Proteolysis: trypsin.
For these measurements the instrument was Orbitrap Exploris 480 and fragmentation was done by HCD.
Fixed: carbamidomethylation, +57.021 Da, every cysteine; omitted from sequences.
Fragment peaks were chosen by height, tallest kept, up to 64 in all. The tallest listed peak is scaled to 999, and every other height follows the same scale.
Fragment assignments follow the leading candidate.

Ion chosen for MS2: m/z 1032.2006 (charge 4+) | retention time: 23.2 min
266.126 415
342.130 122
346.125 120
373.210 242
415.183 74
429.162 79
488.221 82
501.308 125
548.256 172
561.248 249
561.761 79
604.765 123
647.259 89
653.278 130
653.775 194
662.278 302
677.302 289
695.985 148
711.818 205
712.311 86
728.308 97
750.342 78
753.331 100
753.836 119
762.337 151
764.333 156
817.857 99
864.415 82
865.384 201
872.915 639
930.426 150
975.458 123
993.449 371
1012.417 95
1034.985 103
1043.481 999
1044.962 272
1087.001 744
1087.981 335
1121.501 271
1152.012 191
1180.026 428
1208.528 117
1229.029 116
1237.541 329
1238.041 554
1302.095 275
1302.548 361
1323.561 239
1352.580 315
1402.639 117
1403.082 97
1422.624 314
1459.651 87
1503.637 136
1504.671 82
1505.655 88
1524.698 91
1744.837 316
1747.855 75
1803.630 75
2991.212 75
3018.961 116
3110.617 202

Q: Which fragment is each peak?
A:
y3 +PEK: 373.210
y4 +K: 501.308
y8: 975.458
y16: 1744.837
y16++: 872.915
y17++ +D: 930.426
y19++ +PE: 1043.481
y19+++: 695.985
y20++ +S: 1087.001
y22++ +GE: 1180.026
y23++ +D: 1237.541
y25++ +TE: 1352.580
y27++ +DV: 1459.651
b2 +HQ: 266.126
b5 +PGQ: 548.256
b6 +E: 677.302
b7 +S: 764.333
b8 +T: 865.384
b9 +Q: 993.449
b10 +Q: 1121.501
b10++: 561.248
b11 +S: 1208.528
b11++: 604.765
b12 +D: 1323.561
b12++: 662.278
b13 +V: 1422.624
b13++: 711.818
b14++ +T: 762.337
y16-NH3++: 864.415
y23-NH3++: 1229.029
b9-H2O++: 488.221
b12-H2O++: 653.278
b12-NH3++: 653.775
b14-H2O: 1505.655
b14-H2O++: 753.331
b14-NH3++: 753.836
b15-H2O++: 817.857
b19-NH3++: 1012.417
PED internal: 342.130
TED internal: 346.125
SPED internal: 429.162
y23++ iso1: 1238.041

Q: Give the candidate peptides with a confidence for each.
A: HQPGQESTQQSDVTEDGESPEDPSGTEGQLSEEEKPEK (confidence 0.99)

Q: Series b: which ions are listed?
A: b2, b5, b6, b7, b8, b9, b10, b11, b12, b13 and b14.

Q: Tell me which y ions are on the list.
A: y3, y4, y8, y16, y17, y19, y20, y22, y23, y25 and y27.